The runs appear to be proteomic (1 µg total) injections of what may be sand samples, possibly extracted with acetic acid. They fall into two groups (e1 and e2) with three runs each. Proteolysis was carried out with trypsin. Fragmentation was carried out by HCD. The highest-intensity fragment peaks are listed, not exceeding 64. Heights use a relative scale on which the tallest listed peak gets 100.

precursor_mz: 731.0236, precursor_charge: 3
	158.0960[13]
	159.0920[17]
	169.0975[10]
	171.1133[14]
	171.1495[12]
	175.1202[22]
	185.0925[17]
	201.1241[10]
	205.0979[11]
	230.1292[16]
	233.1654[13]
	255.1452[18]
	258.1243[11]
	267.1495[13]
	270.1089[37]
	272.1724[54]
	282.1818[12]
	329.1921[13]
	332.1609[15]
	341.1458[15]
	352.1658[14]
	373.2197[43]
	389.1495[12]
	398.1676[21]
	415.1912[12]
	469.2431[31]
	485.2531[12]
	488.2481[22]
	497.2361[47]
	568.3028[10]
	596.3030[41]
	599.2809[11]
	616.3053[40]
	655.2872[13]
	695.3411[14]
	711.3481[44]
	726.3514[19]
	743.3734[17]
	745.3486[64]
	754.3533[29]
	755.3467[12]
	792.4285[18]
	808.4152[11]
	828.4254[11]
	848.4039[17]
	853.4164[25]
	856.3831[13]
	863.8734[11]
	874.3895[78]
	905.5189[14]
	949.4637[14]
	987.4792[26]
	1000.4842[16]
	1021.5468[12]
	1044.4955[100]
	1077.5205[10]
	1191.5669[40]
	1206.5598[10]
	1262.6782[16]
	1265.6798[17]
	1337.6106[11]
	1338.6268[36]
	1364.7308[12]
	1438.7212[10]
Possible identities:
1. WAPGDAGVVFFGLEEQDTPR (99%)
Calculated monoisotopic mass: 2190.0382 Da; Cleavages seen: 14 of 19; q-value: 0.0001; Neutral mass: 2190.049 Da; Order not fixed by the main ion series: W1-A2, P3-G7
Labelled peaks: 175.1202 [y1 +R], 272.1724 [y2 +P], 373.2197 [y3 +T], 488.2481 [y4 +D], 616.3053 [y5 +Q], 745.3486 [y6 +E], 874.3895 [y7 +E], 987.4792 [y8 +L], 1044.4955 [y9 +G], 1191.5669 [y10 +F], 1338.6268 [y11 +F], 258.1243 [b2 +WA], 655.2872 [b7], 754.3533 [b8 +V], 853.4164 [b9 +V], 1000.4842 [b10 +F], 255.1452 [y2-17], 599.2809 [y5-17], 856.3831 [y7-18], 230.1292 [a2], 169.0975 [internal-AP], 171.1133 [internal-GL], 205.0979 [internal-FG], 270.1089 [internal-PGD], 341.1458 [internal-APGD], 352.1658 [internal-FFG], 398.1676 [internal-PGDAG], 497.2361 [internal-PGDAGV], 159.0920 [Imm-W]
Likely also present: TTFLDC(cam)LMEQTHPEFYR, charge 3, m/z 730.00; its peaks: 485.2531 [y3], 711.3481 [y5], 848.4039 [y6], 1206.5598 [y9]